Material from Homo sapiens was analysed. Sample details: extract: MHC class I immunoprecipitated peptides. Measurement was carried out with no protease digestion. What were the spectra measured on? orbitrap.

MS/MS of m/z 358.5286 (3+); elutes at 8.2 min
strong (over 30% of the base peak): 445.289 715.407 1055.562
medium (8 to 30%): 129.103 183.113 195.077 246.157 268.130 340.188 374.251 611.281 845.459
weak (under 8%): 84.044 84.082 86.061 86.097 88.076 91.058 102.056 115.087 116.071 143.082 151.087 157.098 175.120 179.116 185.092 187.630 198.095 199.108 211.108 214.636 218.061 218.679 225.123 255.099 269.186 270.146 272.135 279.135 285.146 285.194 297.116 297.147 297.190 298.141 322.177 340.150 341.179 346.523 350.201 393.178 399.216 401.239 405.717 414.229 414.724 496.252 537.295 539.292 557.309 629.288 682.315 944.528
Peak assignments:
175.120 y1
246.157 y2
374.251 y3
187.630 y3²⁺
445.289 y4
845.459 y7
944.528 y8
629.288 b5
179.116 y3-NH3²⁺
214.636 y4-NH3²⁺
350.201 y6-NH3²⁺
414.229 y7-H2O²⁺
414.724 y7-NH3²⁺
211.108 b2-H2O
340.150 b3-H2O
496.252 b4-H2O
611.281 b5-H2O
682.315 b6-H2O
102.056 a1
84.044 immonium E-H2O
84.082 immonium K-NH3
Assignment: EVERDAKAR
Probability correct: 99%
Alternative assignments: none
Modified residues: none
Calculated mass: 1072.5625 Da
Precursor mass error: +1.3 ppm
Bonds covered: 6 of 8
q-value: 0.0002
From protein: Chromodomain-helicase-DNA-binding protein 6 (CHD6, Q8TD26)
Protein's organism: Homo sapiens
Observed mass: 1072.564 Da